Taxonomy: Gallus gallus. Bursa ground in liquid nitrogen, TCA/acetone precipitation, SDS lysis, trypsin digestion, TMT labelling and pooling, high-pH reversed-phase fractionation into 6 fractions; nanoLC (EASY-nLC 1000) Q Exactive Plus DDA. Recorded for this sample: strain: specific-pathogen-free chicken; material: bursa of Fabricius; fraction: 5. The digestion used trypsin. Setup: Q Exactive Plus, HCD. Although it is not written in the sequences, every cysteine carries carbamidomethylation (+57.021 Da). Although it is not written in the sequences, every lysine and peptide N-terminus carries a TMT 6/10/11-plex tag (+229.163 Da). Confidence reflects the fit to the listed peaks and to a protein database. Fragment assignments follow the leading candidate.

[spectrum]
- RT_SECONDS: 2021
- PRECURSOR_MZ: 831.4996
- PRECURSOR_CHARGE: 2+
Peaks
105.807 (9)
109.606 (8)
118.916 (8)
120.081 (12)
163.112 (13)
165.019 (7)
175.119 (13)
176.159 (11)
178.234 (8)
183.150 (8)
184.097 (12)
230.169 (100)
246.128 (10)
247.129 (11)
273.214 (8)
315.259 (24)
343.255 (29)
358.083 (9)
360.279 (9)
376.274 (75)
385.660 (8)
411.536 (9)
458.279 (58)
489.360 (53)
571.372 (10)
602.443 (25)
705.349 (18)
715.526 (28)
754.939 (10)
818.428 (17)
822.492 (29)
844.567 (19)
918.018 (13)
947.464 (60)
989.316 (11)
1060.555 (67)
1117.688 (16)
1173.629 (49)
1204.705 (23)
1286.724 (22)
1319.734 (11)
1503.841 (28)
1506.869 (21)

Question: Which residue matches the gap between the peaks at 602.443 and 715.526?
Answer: Gap of 113.083 observed, consistent with residue mass 113.084 for leucine or isoleucine (L/I).

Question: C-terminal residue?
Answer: Lysine, written K.

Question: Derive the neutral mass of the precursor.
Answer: 1660.985 Da, found by subtracting 1.00728 from the m/z and multiplying the difference by 2.

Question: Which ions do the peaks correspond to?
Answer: 376.274: y1 +K | 489.360: y2 +I | 602.443: y3 +L | 715.526: y4 +L | 844.567: y5 +E | 1117.688: y7 +CL | 1204.705: y8 +S | 1319.734: y9 +D | 343.255: b1 +L | 458.279: b2 +D | 705.349: b4 +SC | 818.428: b5 +L | 947.464: b6 +E | 1060.555: b7 +L | 1173.629: b8 +L | 1286.724: b9 +I | 315.259: a1 | 822.492: precursor-H2O^2+ | 230.169: intact tag

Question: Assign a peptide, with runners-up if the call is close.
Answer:
#1 LDSCLELLIK [high]